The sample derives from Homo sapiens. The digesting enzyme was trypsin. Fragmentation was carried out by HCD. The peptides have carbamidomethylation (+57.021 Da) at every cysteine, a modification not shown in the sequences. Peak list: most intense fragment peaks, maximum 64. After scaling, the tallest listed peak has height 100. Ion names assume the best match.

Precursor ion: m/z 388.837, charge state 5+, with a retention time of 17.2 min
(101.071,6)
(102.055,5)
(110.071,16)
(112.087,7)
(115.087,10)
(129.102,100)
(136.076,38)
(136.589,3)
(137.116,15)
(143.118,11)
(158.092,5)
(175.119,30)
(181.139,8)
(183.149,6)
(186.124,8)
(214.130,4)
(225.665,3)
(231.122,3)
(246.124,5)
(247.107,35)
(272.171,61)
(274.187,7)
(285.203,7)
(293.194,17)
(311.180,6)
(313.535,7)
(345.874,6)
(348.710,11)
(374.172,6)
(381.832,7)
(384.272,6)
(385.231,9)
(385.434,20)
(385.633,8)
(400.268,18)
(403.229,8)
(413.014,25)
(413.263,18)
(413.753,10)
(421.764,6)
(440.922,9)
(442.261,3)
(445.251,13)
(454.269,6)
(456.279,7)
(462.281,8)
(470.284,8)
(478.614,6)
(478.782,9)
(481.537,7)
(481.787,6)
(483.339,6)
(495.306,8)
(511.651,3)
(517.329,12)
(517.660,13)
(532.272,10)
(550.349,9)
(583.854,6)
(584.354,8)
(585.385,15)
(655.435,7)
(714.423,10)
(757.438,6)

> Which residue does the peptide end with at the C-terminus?
Arginine, R.

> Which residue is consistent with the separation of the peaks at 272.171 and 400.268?
Peak-to-peak difference 128.097; matches lysine (K), residue mass 128.095.

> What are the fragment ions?
175.119: y1
272.171: y2
136.589: y2^2
400.268: y3
585.385: y5
293.194: y5^2
714.423: y6
421.764: y7^2
478.782: y8^2
583.854: y10^2
517.329: y13^3
550.349: y14^3
158.092: y1-NH3
348.710: y6-H2O^2
374.172: b3-NH3
757.438: b6-NH3
101.071: a1
385.231: parent-H2O^5
385.434: parent-NH3^5
384.272: VRK internal
483.339: VVRK internal
102.055: E immonium
112.087: R-NH3 immonium
136.076: Y immonium
385.633: parent-NH3^5 iso1
517.660: y13^3 iso1
584.354: y10^2 iso1

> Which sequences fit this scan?
QYVVRKPLNKEGKKPR (very strong)

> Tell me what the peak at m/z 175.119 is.
The peak at m/z 175.119 is the ion y1, which here means the last residue (R), charge 1+.

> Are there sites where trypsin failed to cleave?
Cleavage did not occur after R5, K10 and K13; the total is 3.

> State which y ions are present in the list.
y1, y2, y3, y5, y6, y7, y8, y10, y13 and y14.

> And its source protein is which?
Small ribosomal subunit protein eS6 (RPS6, P62753), residues 155 to 170.